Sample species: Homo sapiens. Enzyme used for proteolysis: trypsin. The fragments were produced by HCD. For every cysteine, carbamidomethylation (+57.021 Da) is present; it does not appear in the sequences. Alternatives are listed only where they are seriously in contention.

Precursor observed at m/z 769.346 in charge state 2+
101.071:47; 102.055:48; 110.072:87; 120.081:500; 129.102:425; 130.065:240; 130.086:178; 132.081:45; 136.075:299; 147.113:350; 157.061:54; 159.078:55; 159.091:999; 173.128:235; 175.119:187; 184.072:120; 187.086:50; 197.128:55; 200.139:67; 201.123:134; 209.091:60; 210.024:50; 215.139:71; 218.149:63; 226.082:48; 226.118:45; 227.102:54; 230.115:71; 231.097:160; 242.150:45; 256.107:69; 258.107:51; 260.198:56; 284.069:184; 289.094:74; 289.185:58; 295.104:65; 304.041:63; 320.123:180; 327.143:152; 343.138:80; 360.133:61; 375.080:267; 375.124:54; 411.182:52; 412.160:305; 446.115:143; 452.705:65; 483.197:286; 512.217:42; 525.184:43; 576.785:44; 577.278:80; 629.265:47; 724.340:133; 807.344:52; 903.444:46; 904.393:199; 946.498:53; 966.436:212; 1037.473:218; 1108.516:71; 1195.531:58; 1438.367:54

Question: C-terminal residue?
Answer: K, that is, lysine.

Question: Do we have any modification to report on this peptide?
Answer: Yes, the peptide is modified: acetylation on the N-terminus.

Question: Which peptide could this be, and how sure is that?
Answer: [Acetyl]-NWSAAGNAFCQAAK (firm, 99%)

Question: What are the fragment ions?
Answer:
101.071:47 imm(Q); 102.055:48 ?; 110.072:87 ?; 120.081:500 imm(F); 129.102:425 y1-H2O; 130.065:240 ?; 130.086:178 y1-NH3; 132.081:45 ?; 136.075:299 ?; 147.113:350 y1; 157.061:54 b1; 159.078:55 ?; 159.091:999 imm(W); 173.128:235 ?; 175.119:187 ?; 184.072:120 ?; 187.086:50 ?; 197.128:55 ?; 200.139:67 y2-H2O; 201.123:134 y2-NH3; 209.091:60 ?; 210.024:50 ?; 215.139:71 ?; 218.149:63 y2; 226.082:48 ?; 226.118:45 ?; 227.102:54 ?; 230.115:71 ?; 231.097:160 ?; 242.150:45 ?; 256.107:69 ?; 258.107:51 ?; 260.198:56 ?; 284.069:184 ?; 289.094:74 CQ internal; 289.185:58 y3; 295.104:65 ?; 304.041:63 ?; 320.123:180 ?; 327.143:152 ?; 343.138:80 b2; 360.133:61 CQA internal; 375.080:267 ?; 375.124:54 ?; 411.182:52 ?; 412.160:305 b3-H2O; 446.115:143 ?; 452.705:65 ?; 483.197:286 b4-H2O; 512.217:42 ?; 525.184:43 ?; 576.785:44 ?; 577.278:80 y5; 629.265:47 b6; 724.340:133 y6; 807.344:52 ?; 903.444:46 ?; 904.393:199 ?; 946.498:53 ?; 966.436:212 y9; 1037.473:218 y10; 1108.516:71 y11; 1195.531:58 y12; 1438.367:54 ?

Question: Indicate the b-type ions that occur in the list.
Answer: b1, b2 and b6.

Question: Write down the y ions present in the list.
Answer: y1, y2, y3, y5, y6, y9, y10, y11 and y12.

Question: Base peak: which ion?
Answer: m/z 159.091 is assigned as imm(W), that is, the immonium ion of tryptophan.